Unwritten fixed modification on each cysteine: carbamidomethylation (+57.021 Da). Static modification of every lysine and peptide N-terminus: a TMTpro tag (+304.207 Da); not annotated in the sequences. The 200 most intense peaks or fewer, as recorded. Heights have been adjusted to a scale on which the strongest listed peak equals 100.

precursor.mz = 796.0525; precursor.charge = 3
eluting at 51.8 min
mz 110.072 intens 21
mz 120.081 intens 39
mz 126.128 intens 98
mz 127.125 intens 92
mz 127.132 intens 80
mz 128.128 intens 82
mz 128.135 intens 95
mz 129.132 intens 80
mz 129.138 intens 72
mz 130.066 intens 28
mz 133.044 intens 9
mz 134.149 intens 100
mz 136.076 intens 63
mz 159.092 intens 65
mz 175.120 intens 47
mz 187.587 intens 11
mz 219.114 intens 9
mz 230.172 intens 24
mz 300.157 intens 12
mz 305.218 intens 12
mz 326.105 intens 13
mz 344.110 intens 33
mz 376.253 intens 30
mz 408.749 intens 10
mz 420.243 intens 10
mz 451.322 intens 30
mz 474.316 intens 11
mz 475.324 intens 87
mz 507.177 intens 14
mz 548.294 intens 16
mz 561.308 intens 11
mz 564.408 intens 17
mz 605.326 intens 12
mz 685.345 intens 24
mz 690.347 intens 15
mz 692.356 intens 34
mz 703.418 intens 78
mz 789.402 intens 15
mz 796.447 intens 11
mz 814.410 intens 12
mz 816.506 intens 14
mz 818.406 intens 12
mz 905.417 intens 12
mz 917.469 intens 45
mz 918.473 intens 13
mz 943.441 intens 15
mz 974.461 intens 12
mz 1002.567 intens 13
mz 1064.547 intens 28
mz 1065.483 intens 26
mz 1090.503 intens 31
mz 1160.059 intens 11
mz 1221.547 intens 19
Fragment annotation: y1 +R 175.12; y4 +EMI 548.29; y5 +H 685.35; y7 +EE 943.44; y8 +F 1090.50; y9 +M 1221.55; b1 +A 376.25; b2 +V 475.32; b4 +PM 703.42; b5 +I 816.51; b7 +EG 1002.57; IEG internal 300.16; immonium H 110.07; immonium F 120.08; immonium Y 136.08; whole tag 305.22; reporter ion 126.13; reporter ion 127.13; reporter ion 127.13; reporter ion 128.13; reporter ion 128.14; reporter ion 129.13; reporter ion 129.14; reporter ion 134.15
Assignment: AVPMIEGYMFEEHEMIR
Estimated probability: 90%
Elemental formula: C100[13C]7H165N23[15N]2O30S3
Theoretical neutral mass: 2385.1492 Da
Protein match: Protein unc-45 homolog A (Unc45a, Q99KD5)
Residues: 776-792
Measured neutral mass: 2385.136 Da
Order not shown by the fragments: P3-M4, E6-G7, E14-I16

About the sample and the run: The sample comes from Mus musculus. Experimental condition: material: medial prefrontal cortex. The protein sample was treated with trypsin for digestion. Recorded on Orbitrap Fusion Lumos.